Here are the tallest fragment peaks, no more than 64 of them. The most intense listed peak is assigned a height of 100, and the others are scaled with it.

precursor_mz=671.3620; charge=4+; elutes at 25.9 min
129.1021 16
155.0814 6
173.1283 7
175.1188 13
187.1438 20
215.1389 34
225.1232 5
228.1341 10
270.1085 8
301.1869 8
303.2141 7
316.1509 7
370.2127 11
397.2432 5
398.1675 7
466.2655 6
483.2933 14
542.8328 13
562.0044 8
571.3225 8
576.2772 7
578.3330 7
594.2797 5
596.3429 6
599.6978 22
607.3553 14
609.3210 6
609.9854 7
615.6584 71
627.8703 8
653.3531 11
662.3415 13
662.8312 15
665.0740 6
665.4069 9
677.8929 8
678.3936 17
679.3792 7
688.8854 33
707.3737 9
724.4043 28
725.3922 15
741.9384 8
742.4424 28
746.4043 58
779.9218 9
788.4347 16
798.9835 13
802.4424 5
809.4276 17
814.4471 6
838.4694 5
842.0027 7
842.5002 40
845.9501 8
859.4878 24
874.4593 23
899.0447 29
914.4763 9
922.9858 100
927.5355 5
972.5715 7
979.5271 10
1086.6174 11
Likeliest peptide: ELGPGTGLLPGDQAYEGRPVKSVSVR
Est. probability: 90%
Modified residues: none; Chemical formula: C117H192N34O38; Calculated monoisotopic mass: 2681.4137 Da; Cleavages seen: 10 of 25; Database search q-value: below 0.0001; Protein: Outer membrane protein assembly factor BamA (Amuc_1053, B2UQZ4); Position in protein: 44-69; Species: Akkermansia muciniphila
Peak assignments: [(175.1188, "y1"), (542.8328, "y10++"), (607.3553, "y11++"), (688.8854, "y12++"), (724.4043, "y13++"), (788.4347, "y14++"), (845.9501, "y15++"), (874.4593, "y16++"), (922.9858, "y17++"), (615.6584, "y17+++"), (979.5271, "y18++"), (653.3531, "y18+++"), (838.4694, "b9"), (779.9218, "y14-NH3++"), (914.4763, "y17-NH3++"), (225.1232, "b2-H2O"), (707.3737, "b8-H2O"), (215.1389, "a2"), (155.0814, "GP internal"), (270.1085, "PGD internal"), (398.1675, "PGDQ internal")]

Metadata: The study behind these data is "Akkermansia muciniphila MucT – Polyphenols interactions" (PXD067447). Species sampled: Akkermansia muciniphila ATCC BAA-835. Conditions of this sample: strain: MucT (ATCC BAA-835); material: cells; medium: basal medium; treatment: vehicle control; time: 21 h. Digestion protease: trypsin. The mass spectrometer used was Orbitrap Exploris 480, with HCD as the fragmentation method.